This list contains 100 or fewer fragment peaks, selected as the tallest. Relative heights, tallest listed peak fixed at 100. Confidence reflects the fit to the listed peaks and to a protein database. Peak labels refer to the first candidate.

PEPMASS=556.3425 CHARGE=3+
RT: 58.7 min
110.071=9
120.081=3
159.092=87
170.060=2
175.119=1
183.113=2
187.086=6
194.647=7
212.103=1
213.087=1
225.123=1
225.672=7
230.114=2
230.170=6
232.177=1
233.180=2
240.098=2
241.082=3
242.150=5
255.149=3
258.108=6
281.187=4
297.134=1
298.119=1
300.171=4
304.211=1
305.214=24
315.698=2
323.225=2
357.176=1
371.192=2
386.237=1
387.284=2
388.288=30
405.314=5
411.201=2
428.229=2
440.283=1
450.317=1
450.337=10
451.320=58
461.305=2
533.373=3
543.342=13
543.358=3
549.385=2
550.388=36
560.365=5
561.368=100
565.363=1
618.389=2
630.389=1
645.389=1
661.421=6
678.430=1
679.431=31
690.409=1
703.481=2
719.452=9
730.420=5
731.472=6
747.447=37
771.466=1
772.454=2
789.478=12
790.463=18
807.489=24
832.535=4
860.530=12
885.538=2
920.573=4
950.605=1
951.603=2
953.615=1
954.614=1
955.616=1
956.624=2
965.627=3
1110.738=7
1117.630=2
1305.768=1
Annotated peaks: y1 = 451.320; y2 = 550.388; y3 = 679.431; y4 = 807.489; y5 = 920.573; b2 = 561.368; b2(2+) = 281.187; b3 = 747.447; b4 = 860.530; b6 = 1117.630; y3-H2O = 661.421; y4-H2O = 789.478; y4-NH3 = 790.463; b2-H2O = 543.358; b3-NH3 = 730.420; a1 = 405.314; a2 = 533.373; a3 = 719.452; a4 = 832.535; internal-QE-CO = 230.114; internal-QE-H2O = 240.098; internal-LQ = 242.150; internal-QE = 258.108; internal-WL = 300.171; internal-QEV = 357.176; internal-LQE = 371.192; internal-QWL = 428.229; imm(W) = 159.092; intact tag = 305.214
Best match: K[TMTpro]QWLQEVK[TMTpro] [probable, 90%]
Modified residues: a TMTpro tag on K1 and a TMTpro tag on K8; Chemical formula: C65[13C]14H129N15[15N]4O19; Monoisotopic mass: 1666.0063 Da; Precursor error: -0.4 ppm; Matched intensity: 75%; Backbone bonds with an ion: 6 of 7; Observed mass: 1666.006 Da; Residues the ladder does not order: K1-Q2

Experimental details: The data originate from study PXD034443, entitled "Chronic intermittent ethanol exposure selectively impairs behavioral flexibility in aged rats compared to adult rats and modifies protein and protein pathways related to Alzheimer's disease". This one is from Rattus norvegicus. Experimental condition: material: hippocampus; time: young adult (8 weeks old at start); tmt mix: ethanol gavage and water gavage rats; fraction: 8. For digestion, trypsin was used. Spectra were acquired on Q Exactive HF.